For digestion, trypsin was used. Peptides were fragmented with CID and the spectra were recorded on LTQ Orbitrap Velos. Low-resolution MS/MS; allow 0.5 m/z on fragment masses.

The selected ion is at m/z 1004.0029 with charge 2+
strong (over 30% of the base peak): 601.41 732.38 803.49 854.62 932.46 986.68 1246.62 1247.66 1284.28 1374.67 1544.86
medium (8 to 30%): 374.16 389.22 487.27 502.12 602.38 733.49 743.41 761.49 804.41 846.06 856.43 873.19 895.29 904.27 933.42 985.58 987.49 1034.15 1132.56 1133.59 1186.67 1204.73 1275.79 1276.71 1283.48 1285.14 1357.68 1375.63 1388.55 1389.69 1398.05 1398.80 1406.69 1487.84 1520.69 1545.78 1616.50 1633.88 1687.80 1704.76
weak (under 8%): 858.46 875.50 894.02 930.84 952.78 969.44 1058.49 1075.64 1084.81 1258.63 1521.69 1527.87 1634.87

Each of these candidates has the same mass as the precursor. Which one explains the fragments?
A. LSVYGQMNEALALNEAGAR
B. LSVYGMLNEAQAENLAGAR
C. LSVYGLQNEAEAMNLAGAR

Answer: C (LSVYGLQNEAEAMNLAGAR). Matched fragment ions of the b and y series: 8 for A, 11 for B and 23 for C.

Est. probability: 99%
Peak assignments: y4 = 374.16 | y5 = 487.27 | y6 = 601.41 | y6 isotope = 602.38 | y7 = 732.38 | b7-H2O = 743.41 | b7 = 761.49 | y8 = 803.49 | y8 isotope = 804.41 | y16++ = 854.62 | b8-NH3 = 858.46 | b8 = 875.50 | y17++ = 904.27 | y9 = 932.46 | y9 isotope = 933.42 | y10-H2O = 985.58 | b10-NH3 = 1058.49 | b10 = 1075.64 | y11 = 1132.56 | y11 isotope = 1133.59 | b11-H2O = 1186.67 | b11 = 1204.73 | y12 = 1246.62 | y12 isotope = 1247.66 | b12-NH3 = 1258.63 | b12 = 1275.79 | b12 isotope = 1276.71 | y13-NH3 = 1357.68 | y13 = 1374.67 | y13 isotope = 1375.63 | b13-NH3 = 1389.69 | b13 = 1406.69 | y14 = 1487.84 | b14 = 1520.69 | b14 isotope = 1521.69 | y15-NH3 = 1527.87 | y15 = 1544.86 | y15 isotope = 1545.78 | b15 = 1633.88 | b15 isotope = 1634.87 | b16-NH3 = 1687.80 | b16 = 1704.76